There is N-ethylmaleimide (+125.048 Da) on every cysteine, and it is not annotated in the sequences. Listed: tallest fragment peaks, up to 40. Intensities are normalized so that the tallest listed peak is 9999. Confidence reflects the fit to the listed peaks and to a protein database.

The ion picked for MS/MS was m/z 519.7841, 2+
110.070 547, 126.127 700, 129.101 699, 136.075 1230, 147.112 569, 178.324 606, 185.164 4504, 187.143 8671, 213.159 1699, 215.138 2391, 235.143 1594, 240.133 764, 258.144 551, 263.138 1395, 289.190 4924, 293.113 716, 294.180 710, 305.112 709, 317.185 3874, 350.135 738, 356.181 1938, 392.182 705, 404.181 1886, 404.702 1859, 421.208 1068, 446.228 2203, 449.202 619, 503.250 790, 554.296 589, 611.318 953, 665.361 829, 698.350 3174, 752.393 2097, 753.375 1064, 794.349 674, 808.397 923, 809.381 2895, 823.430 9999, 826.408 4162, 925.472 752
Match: LVQSGPYFK
ID confidence: confident
Theoretical neutral mass: 1037.5546 Da | Bonds covered: 7 of 8 | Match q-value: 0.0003 | Stretches of unproven order: P6-Y7
Fragment annotation:
110.070 547 ?, 126.127 700 ?, 129.101 699 y1-18, 136.075 1230 Y immonium, 147.112 569 y1, 178.324 606 ?, 185.164 4504 a2, 187.143 8671 ?, 213.159 1699 b2, 215.138 2391 ?, 235.143 1594 ?, 240.133 764 ?, 258.144 551 ?, 263.138 1395 ?, 289.190 4924 ?, 293.113 716 ?, 294.180 710 y2, 305.112 709 ?, 317.185 3874 ?, 350.135 738 ?, 356.181 1938 ?, 392.182 705 ?, 404.181 1886 ?, 404.702 1859 y7-18^2, 421.208 1068 ?, 446.228 2203 ?, 449.202 619 ?, 503.250 790 ?, 554.296 589 y4, 611.318 953 y5, 665.361 829 ?, 698.350 3174 y6, 752.393 2097 ?, 753.375 1064 ?, 794.349 674 ?, 808.397 923 y7-18, 809.381 2895 y7-17, 823.430 9999 ?, 826.408 4162 y7, 925.472 752 y8

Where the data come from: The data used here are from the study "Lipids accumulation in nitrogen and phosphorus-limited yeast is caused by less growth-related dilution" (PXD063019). The study's record names Yarrowia lipolytica and Rhodotorula toruloides. Sample details: strain: IFO0880; material: cells; method: label-free data-dependent acquisition, Orbitrap Fusion Lumos. Digestion of the proteins employed trypsin. Fragmentation method: HCD.